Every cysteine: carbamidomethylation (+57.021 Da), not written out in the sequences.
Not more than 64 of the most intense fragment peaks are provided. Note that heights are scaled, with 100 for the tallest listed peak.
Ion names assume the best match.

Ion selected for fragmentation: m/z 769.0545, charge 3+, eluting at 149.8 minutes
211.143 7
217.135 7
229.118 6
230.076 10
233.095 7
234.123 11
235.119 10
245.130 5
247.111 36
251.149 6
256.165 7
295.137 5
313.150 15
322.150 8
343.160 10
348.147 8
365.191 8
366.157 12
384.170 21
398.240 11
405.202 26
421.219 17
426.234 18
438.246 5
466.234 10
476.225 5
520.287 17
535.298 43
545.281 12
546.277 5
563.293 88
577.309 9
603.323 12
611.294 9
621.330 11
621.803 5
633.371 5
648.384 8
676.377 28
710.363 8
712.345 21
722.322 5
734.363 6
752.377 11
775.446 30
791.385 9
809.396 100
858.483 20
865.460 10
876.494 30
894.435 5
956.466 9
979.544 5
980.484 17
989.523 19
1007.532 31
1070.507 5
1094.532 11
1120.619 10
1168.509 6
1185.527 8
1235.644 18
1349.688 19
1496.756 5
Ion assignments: 247.111: y2, 384.170: y3, 611.294: y5, 712.345: y6, 809.396: y7, 405.202: y7 2+, 956.466: y8, 1070.507: y9, 1185.527: y10, 256.165: b3, 577.309: b6, 676.377: b7, 775.446: b8, 876.494: b9, 1007.532: b10, 1120.619: b11, 1235.644: b12, 1349.688: b13, 1496.756: b14, 366.157: y3-H2O, 791.385: y7-H2O, 1168.509: y10-NH3, 858.483: b9-H2O, 989.523: b10-H2O, 648.384: a7, 979.544: a10, 211.143: int(LP), 217.135: int(ML-CO), 229.118: int(LD), 230.076: int(DN), 233.095: int(TM), 235.119: int(HP), 245.130: int(ML), 251.149: int(LH), 295.137: int(PTN-H2O), 313.150: int(PTN), 322.150: int(PSH), 343.160: int(LDN), 365.191: int(NLH), 421.219: int(PSHV), 426.234: int(PTNL), 520.287: int(PSHVV), 563.293: int(PTNLH), 621.330: int(PSHVVT)
Possible identities:
1) AALPSHVVTMLDNFPTNLHPM	99%
Mods: none; Molecular formula: C103H161N27O29S2; Calculated monoisotopic mass: 2304.1395 Da; Share of listed intensity explained: 79%; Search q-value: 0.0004; Measured neutral mass: 2304.142 Da; Order not fixed by the main ion series: A1-L3, P4-H6, N17-L18, P20-M21

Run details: This sample is of Mus musculus origin. Experimental condition: material: whole brain; genotype: microglia-specific Grb2 knockout (Cx3cr1-Cre Grb2 fl/fl); health: hydrocephalus. Digested with trypsin. The spectra come from Q Exactive Plus, and fragmentation was by HCD.